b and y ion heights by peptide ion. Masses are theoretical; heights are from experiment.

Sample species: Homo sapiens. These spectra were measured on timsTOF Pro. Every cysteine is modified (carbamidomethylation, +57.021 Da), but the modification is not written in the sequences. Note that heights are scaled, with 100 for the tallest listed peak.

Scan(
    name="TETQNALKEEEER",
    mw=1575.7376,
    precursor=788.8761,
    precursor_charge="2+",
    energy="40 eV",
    peak_mz=[231.098, 304.162, 433.204, 460.204, 562.247, 574.247, 645.284, 691.289, 758.368, 819.384, 932.468, 1003.505, 1015.505, 1117.548, 1144.548, 1273.591, 1346.655],
    RelativeIntensity=[63, 53, 70, 50, 25, 46, 21, 85, 41, 100, 34, 53, 48, 43, 49, 59, 33],
    assignment=["b2", "y2", "y3", "b4", "y4", "b5", "b6", "y5", "b7", "y6", "y7", "y8", "b9", "y9", "b10", "b11", "y11"]
)

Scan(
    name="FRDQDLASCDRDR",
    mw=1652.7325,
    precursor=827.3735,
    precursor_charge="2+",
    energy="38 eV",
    peak_mz=[419.204, 446.247, 662.289, 775.373, 933.442, 992.458, 1208.500, 1479.628],
    RelativeIntensity=[100, 93, 61, 94, 93, 56, 19, 20],
    assignment=["b3", "y3", "b5", "b6", "b8", "y8", "b10", "b12"]
)

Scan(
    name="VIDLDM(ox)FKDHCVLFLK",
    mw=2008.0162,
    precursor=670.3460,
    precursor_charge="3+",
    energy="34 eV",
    peak_mz=[213.160, 260.197, 310.213, 328.187, 407.265, 520.349, 580.318, 615.795, 619.418, 653.852, 695.810, 727.370, 745.344, 779.448, 784.884, 841.426, 850.401, 898.939, 916.507, 931.963, 955.481, 1031.534, 1159.629, 1230.582],
    RelativeIntensity=[20, 15, 44, 44, 19, 45, 7, 51, 34, 62, 43, 42, 7, 29, 63, 54, 66, 100, 31, 38, 60, 8, 8, 7],
    assignment=["b2", "y2", "y5(2+)", "b3", "y3", "y4", "y9(2+)", "b10(2+)", "y5", "y10(2+)", "b11(2+)", "y11(2+)", "b12(2+)", "y6", "y12(2+)", "y13(2+)", "b7", "y14(2+)", "y7", "b15(2+)", "y15(2+)", "y8", "y9", "b10"]
)